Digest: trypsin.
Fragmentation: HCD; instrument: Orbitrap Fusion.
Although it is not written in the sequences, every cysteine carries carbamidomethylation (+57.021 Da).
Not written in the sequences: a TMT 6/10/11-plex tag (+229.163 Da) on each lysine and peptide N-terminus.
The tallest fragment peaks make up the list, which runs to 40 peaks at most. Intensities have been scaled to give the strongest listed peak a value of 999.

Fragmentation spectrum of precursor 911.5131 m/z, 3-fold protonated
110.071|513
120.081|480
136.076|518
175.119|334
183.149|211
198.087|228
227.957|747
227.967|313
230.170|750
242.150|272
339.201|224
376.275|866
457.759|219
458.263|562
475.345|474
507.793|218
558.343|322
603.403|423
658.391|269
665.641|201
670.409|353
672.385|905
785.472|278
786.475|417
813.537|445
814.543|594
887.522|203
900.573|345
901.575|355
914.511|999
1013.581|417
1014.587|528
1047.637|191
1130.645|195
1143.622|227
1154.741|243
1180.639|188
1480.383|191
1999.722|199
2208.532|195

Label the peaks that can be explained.
376.275 y1; 475.345 y2; 603.403 y3; 813.537 y5; 900.573 y6; 1047.637 y7; 558.343 b4; 672.385 b5; 785.472 b6; 914.511 b7; 1013.581 b8; 339.201 internal PLQ; 120.081 immonium F; 230.170 tag ion; 901.575 y6 isotope; 1014.587 b8 isotope

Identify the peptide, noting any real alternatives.
AGTVNIEVESSQLQFSPLQVK - confident

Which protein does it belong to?
FI04003p (CG1371-RA, B9EQR0), residues 362 to 382; number of other genes with the same peptide: 2.

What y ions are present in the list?
y1, y2, y3, y5, y6 and y7.

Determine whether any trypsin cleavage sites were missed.
None were missed.